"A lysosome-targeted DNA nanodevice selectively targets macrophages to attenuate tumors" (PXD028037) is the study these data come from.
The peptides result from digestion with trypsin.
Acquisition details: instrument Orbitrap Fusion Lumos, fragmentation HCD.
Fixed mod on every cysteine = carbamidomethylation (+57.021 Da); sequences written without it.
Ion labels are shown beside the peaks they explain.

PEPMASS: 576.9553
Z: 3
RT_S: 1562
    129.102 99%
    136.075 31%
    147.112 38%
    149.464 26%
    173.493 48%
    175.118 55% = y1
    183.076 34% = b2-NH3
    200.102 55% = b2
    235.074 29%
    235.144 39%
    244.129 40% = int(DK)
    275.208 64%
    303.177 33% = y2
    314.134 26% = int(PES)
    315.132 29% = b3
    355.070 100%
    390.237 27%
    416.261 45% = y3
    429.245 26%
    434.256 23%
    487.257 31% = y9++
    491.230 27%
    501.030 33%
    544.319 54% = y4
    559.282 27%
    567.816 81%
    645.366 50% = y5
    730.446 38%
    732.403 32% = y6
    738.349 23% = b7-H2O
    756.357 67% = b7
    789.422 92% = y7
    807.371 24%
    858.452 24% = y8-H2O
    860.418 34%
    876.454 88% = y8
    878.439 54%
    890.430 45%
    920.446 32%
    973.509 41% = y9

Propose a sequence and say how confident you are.
AQDKPESPSGSTQIQR, 99%